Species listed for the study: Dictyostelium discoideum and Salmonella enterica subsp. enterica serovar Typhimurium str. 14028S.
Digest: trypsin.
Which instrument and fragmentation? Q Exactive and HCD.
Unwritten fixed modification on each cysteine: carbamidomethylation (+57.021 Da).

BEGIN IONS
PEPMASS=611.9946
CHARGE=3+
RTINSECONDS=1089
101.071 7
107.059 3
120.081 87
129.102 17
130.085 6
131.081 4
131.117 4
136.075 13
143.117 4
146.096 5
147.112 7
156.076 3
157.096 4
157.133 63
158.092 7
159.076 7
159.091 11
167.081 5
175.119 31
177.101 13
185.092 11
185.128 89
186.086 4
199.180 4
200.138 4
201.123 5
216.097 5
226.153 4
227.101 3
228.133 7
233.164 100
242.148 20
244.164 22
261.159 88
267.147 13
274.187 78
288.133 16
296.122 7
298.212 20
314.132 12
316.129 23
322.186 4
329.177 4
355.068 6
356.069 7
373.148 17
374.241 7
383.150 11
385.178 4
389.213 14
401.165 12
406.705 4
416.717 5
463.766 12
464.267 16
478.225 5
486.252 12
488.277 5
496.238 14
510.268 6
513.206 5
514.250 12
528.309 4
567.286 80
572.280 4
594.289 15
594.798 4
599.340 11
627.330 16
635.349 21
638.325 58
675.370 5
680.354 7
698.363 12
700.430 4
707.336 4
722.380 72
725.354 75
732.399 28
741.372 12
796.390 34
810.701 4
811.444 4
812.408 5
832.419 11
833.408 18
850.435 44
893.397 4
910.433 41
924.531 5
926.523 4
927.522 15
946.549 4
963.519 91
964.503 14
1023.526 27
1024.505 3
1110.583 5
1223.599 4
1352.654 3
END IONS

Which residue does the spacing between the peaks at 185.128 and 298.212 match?
It works out to 113.084, which fits leucine or isoleucine (L/I) (residue mass 113.084).

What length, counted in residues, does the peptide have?
Peptide length = 18 residues.

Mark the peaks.
175.119 y1 | 322.186 y2 | 510.268 y4 | 567.286 y5 | 638.325 y6 | 725.354 y7 | 796.390 y8 | 910.433 y9 | 1023.526 y10 | 1352.654 y13 | 185.128 b2 | 298.212 b3 | 698.363 b7 | 811.444 b8 | 924.531 b9 | 158.092 y1-NH3 | 707.336 y7-H2O | 893.397 y9-NH3 | 680.354 b7-H2O | 157.133 a2 | 216.097 internal-SAG | 296.122 internal-PSE-H2O | 314.132 internal-PSE | 401.165 internal-PSES | 514.250 internal-PSESL | 627.330 internal-PSESLL | 120.081 immonium F

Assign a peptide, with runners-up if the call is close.
ALLPSESLLNASAGSTFR, probability 99%

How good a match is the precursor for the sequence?
With a calculated m/z of 611.9950, the error comes to -0.7 ppm.

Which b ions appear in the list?
b2, b3, b7, b8 and b9.

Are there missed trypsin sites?
There are none.